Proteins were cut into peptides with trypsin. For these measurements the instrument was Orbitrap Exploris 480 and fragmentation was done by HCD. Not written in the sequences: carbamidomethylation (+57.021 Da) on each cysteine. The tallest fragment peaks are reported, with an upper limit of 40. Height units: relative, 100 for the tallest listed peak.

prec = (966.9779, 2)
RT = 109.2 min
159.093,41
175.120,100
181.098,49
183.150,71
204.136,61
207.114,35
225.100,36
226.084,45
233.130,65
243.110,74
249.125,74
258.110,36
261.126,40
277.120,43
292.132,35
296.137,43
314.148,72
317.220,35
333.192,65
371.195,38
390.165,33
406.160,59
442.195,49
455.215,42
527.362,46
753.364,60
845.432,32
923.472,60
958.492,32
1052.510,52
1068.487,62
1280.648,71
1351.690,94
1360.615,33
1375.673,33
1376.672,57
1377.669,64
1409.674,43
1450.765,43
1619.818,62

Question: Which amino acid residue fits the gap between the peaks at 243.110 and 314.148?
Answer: The gap comes to 71.038. The residue that fits is alanine (A), residue mass 71.037.

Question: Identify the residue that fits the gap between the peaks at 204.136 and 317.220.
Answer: Spacing 113.084 -> leucine or isoleucine (L/I), residue mass 113.084.

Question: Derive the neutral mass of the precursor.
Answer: Take the m/z, subtract 1.00728, multiply what remains by 2, and you get 1931.941 Da.

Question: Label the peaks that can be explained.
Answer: 204.14 y_2; 225.10 b_2-H2O; 226.08 b_2-NH3; 243.11 b_2; 296.14 b_3-H2O; 314.15 b_3; 317.22 y_3; 455.22 int(PIED); 753.36 y_6; 923.47 y_8; 1052.51 y_9; 1409.67 y_12; 1619.82 y_14

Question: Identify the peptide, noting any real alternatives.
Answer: QNAPIEDIEGICFEIGK
Assignment confidence: 99%
Probably mixed in: QELLVASNDLLYVTAER (2+), giving 175.12 y_1; 258.11 b_2; 371.20 b_3; 1280.65 y_11; 1351.69 y_12; 1450.77 y_13